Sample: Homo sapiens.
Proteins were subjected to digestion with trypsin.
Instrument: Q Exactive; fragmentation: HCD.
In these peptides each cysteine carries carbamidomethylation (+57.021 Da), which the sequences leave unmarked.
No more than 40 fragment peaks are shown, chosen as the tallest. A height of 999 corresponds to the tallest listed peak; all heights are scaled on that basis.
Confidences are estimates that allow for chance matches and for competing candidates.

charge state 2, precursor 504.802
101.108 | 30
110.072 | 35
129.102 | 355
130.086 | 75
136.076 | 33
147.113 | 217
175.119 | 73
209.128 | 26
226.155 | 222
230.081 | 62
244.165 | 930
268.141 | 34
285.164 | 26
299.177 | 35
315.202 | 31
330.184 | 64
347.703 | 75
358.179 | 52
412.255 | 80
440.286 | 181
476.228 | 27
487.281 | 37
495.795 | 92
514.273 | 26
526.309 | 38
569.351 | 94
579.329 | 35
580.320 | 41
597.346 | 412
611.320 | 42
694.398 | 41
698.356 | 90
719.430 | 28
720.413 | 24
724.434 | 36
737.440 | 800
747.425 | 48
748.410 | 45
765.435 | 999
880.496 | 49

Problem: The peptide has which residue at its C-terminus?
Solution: Lysine (K)

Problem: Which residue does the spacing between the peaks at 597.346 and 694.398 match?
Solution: The gap is 97.052, which matches proline (P), residue mass 97.053.

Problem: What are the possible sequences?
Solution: QRLAGAPAPK
How sure: 0.99

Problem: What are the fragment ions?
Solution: 101.108 imm K, 129.102 y1-H2O, 130.086 y1-NH3, 147.113 y1, 226.155 y2-H2O, 244.165 y2, 268.141 b2-NH3, 285.164 b2, 299.177 b6(2+), 315.202 y3, 347.703 b7(2+), 412.255 y4, 495.795 precursor-H2O(2+), 526.309 b5, 569.351 a6, 580.320 b6-NH3, 597.346 b6, 694.398 b7, 724.434 y8, 737.440 a8, 747.425 b8-H2O, 748.410 b8-NH3, 765.435 b8

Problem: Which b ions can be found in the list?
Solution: b2, b5, b6, b7 and b8.

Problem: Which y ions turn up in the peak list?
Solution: y1, y2, y3, y4 and y8.

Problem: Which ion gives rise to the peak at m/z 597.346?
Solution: It is b6 at m/z 597.346: the first 6 residues (QRLAGA), charge 1+.

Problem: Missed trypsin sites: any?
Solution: The count is 1, after R2.